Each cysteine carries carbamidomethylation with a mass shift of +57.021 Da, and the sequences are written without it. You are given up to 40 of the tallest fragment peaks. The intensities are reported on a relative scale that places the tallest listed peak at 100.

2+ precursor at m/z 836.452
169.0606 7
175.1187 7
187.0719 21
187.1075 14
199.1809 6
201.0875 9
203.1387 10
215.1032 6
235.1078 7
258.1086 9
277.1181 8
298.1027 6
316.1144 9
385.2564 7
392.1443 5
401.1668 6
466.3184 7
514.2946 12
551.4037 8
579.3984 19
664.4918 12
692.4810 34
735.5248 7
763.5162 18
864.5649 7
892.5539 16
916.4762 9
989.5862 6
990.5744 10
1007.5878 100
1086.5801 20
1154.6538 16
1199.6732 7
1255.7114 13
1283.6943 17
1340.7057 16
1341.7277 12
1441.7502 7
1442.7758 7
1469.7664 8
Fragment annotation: 203.1387 y2 | 466.3184 b4 | 579.3984 b5 | 692.4810 b6 | 763.5162 b7 | 892.5539 b8 | 1007.5878 b9 | 1154.6538 b10 | 1283.6943 b11 | 1340.7057 b12 | 1469.7664 b13 | 989.5862 b9-18 | 990.5744 b9-17 | 551.4037 a5 | 735.5248 a7 | 864.5649 a8 | 169.0606 int. EG-18 | 187.0719 int. EG | 201.0875 int. AE | 258.1086 int. GEA | 277.1181 int. FE | 298.1027 int. AED-18 | 316.1144 int. AED | 392.1443 int. EDF
Ranked matches:
1. RPLVIIAEDFEGEAL (very strong)
Chemical formula: C76H122N18O24 | Calculated mass: 1670.8879 Da | Explained intensity: 71% | Bonds covered: 10 of 14 | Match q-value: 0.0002 | Precursor neutral mass: 1670.889 Da | Specificity: one end was not made by the enzyme | Residues the ladder does not order: R1-V4, A14-L15

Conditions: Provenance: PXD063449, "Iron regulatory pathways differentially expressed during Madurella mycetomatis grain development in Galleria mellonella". Source organism: Madurella mycetomatis. Madurella mycetomatis grain formation was studied in a Galleria mellonella larval infection model by transcriptomics. Recorded for this sample: strain: MM55; material: mycelia; treatment: iron limitation; time: 7 days; medium: iron-deplete yeast nitrogen base with glucose and glutamine, pH 6.5; extract: SDS lysate, FASP tryptic digest. Protein cleavage by trypsin. MS/MS on Q Exactive, fragmentation by HCD.